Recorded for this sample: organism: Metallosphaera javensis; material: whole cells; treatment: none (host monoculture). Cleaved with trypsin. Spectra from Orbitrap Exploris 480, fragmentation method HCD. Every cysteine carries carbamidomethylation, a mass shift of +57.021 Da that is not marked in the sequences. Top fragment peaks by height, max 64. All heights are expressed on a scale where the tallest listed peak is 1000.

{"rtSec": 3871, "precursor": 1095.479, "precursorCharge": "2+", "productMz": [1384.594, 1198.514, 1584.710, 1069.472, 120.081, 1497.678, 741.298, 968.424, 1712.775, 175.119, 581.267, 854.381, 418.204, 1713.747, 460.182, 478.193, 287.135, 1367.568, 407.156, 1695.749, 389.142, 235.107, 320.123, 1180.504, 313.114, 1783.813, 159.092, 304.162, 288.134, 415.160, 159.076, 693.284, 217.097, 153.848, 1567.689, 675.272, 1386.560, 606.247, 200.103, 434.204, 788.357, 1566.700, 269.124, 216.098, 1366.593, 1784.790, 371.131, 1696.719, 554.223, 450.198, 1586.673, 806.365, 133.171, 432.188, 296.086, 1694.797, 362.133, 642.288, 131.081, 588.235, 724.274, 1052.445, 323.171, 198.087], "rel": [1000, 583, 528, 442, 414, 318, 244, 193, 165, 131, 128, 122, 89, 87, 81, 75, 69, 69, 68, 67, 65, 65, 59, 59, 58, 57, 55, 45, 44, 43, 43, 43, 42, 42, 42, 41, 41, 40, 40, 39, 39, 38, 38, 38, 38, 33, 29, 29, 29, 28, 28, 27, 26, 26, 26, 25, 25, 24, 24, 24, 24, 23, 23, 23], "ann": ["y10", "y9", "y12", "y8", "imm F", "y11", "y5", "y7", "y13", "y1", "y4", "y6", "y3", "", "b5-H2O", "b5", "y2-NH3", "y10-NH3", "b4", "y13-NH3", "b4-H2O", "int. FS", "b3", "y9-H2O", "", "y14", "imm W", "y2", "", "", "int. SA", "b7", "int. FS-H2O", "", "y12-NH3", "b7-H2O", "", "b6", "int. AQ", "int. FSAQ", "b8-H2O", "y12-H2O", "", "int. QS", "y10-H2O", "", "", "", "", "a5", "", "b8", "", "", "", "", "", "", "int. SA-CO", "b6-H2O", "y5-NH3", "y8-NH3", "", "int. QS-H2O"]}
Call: GDFSAQSLWETNLCYNER
Probability: 99%
Alternative assignments: none
Mods: only the fixed ones
Calculated mass: 2188.9484 Da
Intensity explained: 90%
Bonds covered: 15 of 17
Precursor neutral mass: 2188.943 Da
Order not fixed by the main ion series: G1-F3